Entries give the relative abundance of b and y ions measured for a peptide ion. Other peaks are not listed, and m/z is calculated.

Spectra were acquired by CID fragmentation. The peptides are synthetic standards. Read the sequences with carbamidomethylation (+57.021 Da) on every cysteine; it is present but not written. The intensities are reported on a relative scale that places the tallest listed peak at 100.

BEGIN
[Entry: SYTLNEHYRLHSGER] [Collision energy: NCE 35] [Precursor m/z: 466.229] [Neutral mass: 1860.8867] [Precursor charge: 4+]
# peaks
ion at 152.584, 1 y2²⁺
ion at 175.119, 1 y1
ion at 181.095, 1 y3²⁺
ion at 195.763, 1 y5³⁺
ion at 224.611, 2 y4²⁺
ion at 233.458, 1 y6³⁺
ion at 251.103, 7 b2
ion at 285.491, 1 y7³⁺
ion at 293.141, 1 y5²⁺
ion at 304.162, 1 y2
ion at 339.846, 1 y8³⁺
ion at 349.683, 1 y6²⁺
ion at 352.150, 1 b3
ion at 361.183, 1 y3
ion at 385.532, 1 y9³⁺
ion at 388.853, 1 b9³⁺
ion at 427.733, 1 y7²⁺
ion at 448.215, 2 y4
ion at 501.244, 1 b12³⁺
ion at 504.725, 9 b8²⁺
ion at 509.265, 1 y8²⁺
ion at 537.938, 100 y13³⁺
ion at 563.266, 1 b14³⁺
ion at 577.794, 1 y9²⁺
ion at 579.277, 1 b5
ion at 582.775, 1 b9²⁺
ion at 585.274, 1 y5
ion at 592.292, 3 y14³⁺
ion at 639.317, 1 b10²⁺
ion at 642.316, 2 y10²⁺
ion at 698.358, 1 y6
ion at 699.337, 2 y11²⁺
ion at 707.847, 1 b11²⁺
ion at 751.363, 1 b12²⁺
ion at 779.873, 1 b13²⁺
ion at 806.403, 1 y13²⁺
ion at 845.379, 1 b7
ion at 854.459, 1 y7
END

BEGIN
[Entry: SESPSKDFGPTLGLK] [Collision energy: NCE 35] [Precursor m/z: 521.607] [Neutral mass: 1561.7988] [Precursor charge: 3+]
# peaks
ion at 217.082, 16 b2
ion at 260.197, 1 y2
ion at 266.179, 1 y5²⁺
ion at 304.114, 4 b3
ion at 308.650, 1 b6²⁺
ion at 314.705, 7 y6²⁺
ion at 317.218, 1 y3
ion at 343.216, 3 y7²⁺
ion at 366.164, 1 b7²⁺
ion at 401.167, 1 b4
ion at 416.750, 3 y8²⁺
ion at 430.302, 2 y4
ion at 439.698, 1 b8²⁺
ion at 468.209, 3 b9²⁺
ion at 474.263, 1 y9²⁺
ion at 488.199, 1 b5
ion at 516.735, 1 b10²⁺
ion at 531.350, 1 y5
ion at 538.311, 1 y10²⁺
ion at 567.259, 1 b11²⁺
ion at 581.827, 2 y11²⁺
ion at 616.294, 1 b6
ion at 623.801, 1 b12²⁺
ion at 628.403, 8 y6
ion at 630.353, 31 y12²⁺
ion at 652.312, 1 b13²⁺
ion at 673.869, 100 y13²⁺
ion at 685.424, 5 y7
ion at 708.854, 1 b14²⁺
ion at 731.321, 1 b7
ion at 738.391, 1 y14²⁺
ion at 832.493, 1 y8
ion at 878.389, 1 b8
ion at 935.411, 1 b9
ion at 947.520, 1 y9
ion at 1075.615, 1 y10
END

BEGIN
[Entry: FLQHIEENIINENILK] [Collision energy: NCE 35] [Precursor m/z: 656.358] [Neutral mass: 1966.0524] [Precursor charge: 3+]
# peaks
ion at 187.144, 1 y3²⁺
ion at 244.166, 1 y4²⁺
ion at 260.197, 4 y2
ion at 261.160, 2 b2
ion at 320.184, 1 b5²⁺
ion at 365.708, 1 y6²⁺
ion at 373.281, 2 y3
ion at 389.218, 1 b3
ion at 422.250, 15 y7²⁺
ion at 449.227, 1 b7²⁺
ion at 478.792, 6 y8²⁺
ion at 487.324, 9 y4
ion at 506.248, 24 b8²⁺
ion at 526.277, 1 b4
ion at 535.814, 2 y9²⁺
ion at 562.790, 100 b9²⁺
ion at 600.335, 2 y10²⁺
ion at 616.366, 10 y5
ion at 619.332, 49 b10²⁺
ion at 639.361, 7 b5
ion at 730.409, 62 y6
ion at 740.875, 7 b12²⁺
ion at 768.404, 3 b6
ion at 789.928, 2 y13²⁺
ion at 797.897, 7 b13²⁺
ion at 843.493, 62 y7
ion at 853.957, 4 y14²⁺
ion at 854.439, 15 b14²⁺
ion at 897.446, 3 b7
ion at 910.981, 22 b15²⁺
ion at 956.578, 3 y8
ion at 1011.489, 18 b8
ion at 1070.620, 1 y9
ion at 1124.573, 19 b9
ion at 1237.658, 1 b10
ion at 1578.849, 1 y13
END

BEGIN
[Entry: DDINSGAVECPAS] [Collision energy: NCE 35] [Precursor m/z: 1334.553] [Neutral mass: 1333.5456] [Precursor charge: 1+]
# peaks
ion at 434.170, 32 y4
ion at 458.188, 3 b4
ion at 545.220, 7 b5
ion at 563.213, 10 y5
ion at 602.242, 5 b6
ion at 662.281, 21 y6
ion at 673.279, 18 b7
ion at 733.319, 10 y7
ion at 772.347, 47 b8
ion at 790.340, 16 y8
ion at 877.372, 16 y9
ion at 901.390, 41 b9
ion at 991.415, 37 y10
ion at 1061.420, 100 b10
ion at 1104.499, 5 y11
ion at 1158.473, 3 b11
ion at 1219.526, 4 y12
ion at 1229.510, 21 b12
END

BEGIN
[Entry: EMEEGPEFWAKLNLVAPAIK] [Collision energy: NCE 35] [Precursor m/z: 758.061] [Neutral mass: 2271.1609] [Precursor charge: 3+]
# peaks
ion at 260.197, 3 y2
ion at 261.090, 2 b2
ion at 331.234, 1 y3
ion at 356.242, 3 y7²⁺
ion at 390.133, 2 b3
ion at 413.263, 5 y8²⁺
ion at 428.287, 19 y4
ion at 469.805, 2 y9²⁺
ion at 499.324, 56 y5
ion at 519.176, 2 b4
ion at 533.853, 26 y10²⁺
ion at 569.371, 30 y11²⁺
ion at 576.197, 3 b5
ion at 598.392, 96 y6
ion at 662.411, 67 y12²⁺
ion at 667.790, 1 b11²⁺
ion at 673.250, 1 b6
ion at 711.476, 30 y7
ion at 724.332, 6 b12²⁺
ion at 735.945, 23 y13²⁺
ion at 781.353, 7 b13²⁺
ion at 800.466, 3 y14²⁺
ion at 802.292, 3 b7
ion at 825.519, 26 y8
ion at 837.895, 19 b14²⁺
ion at 848.993, 57 y15²⁺
ion at 877.504, 100 y16²⁺
ion at 887.429, 6 b15²⁺
ion at 922.948, 4 b16²⁺
ion at 938.603, 8 y9
ion at 942.025, 43 y17²⁺
ion at 949.361, 6 b8
ion at 1006.993, 51 b18²⁺
ion at 1066.698, 1 y10
ion at 1135.440, 2 b9
ion at 1137.735, 1 y11
ion at 1206.477, 3 b10
ion at 1334.572, 2 b11
ion at 1447.656, 1 b12
END

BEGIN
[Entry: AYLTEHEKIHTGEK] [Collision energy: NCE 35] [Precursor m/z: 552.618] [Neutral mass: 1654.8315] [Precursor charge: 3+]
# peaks
ion at 235.108, 10 b2
ion at 276.155, 1 y2
ion at 286.145, 1 y5²⁺
ion at 342.687, 1 y6²⁺
ion at 348.192, 2 b3
ion at 406.735, 2 y7²⁺
ion at 434.225, 1 y4
ion at 449.239, 1 b4
ion at 471.256, 2 y8²⁺
ion at 539.786, 5 y9²⁺
ion at 543.285, 6 b9²⁺
ion at 571.283, 1 y5
ion at 604.307, 3 y10²⁺
ion at 611.814, 2 b10²⁺
ion at 654.831, 36 y11²⁺
ion at 662.338, 1 b11²⁺
ion at 684.367, 2 y6
ion at 690.849, 1 b12²⁺
ion at 711.373, 100 y12²⁺
ion at 715.341, 1 b6
ion at 755.370, 8 b13²⁺
ion at 792.904, 7 y13²⁺
ion at 812.462, 1 y7
ion at 844.384, 1 b7
ion at 941.505, 1 y8
ion at 972.479, 1 b8
ion at 1078.564, 1 y9
ion at 1085.563, 1 b9
END

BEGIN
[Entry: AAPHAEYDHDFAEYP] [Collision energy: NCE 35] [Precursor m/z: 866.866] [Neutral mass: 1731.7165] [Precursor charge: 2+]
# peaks
ion at 279.134, 2 y2
ion at 377.193, 1 b4
ion at 408.177, 1 y3
ion at 428.185, 1 b8²⁺
ion at 448.230, 1 b5
ion at 479.214, 1 y4
ion at 554.228, 1 b10²⁺
ion at 577.273, 1 b6
ion at 626.282, 1 y5
ion at 627.762, 2 b11²⁺
ion at 643.254, 1 y10²⁺
ion at 663.281, 4 b12²⁺
ion at 727.802, 38 b13²⁺
ion at 740.336, 1 b7
ion at 741.309, 1 y6
ion at 747.302, 1 y12²⁺
ion at 795.828, 10 y13²⁺
ion at 809.334, 100 b14²⁺
ion at 831.347, 1 y14²⁺
ion at 855.363, 1 b8
ion at 878.368, 1 y7
ion at 992.422, 1 b9
ion at 993.395, 1 y8
ion at 1107.449, 1 b10
ion at 1156.458, 1 y9
ion at 1254.517, 2 b11
ion at 1285.501, 1 y10
ion at 1325.555, 2 b12
ion at 1356.538, 1 y11
ion at 1454.597, 7 b13
ion at 1493.597, 1 y12
ion at 1590.650, 1 y13
ion at 1617.661, 1 b14
END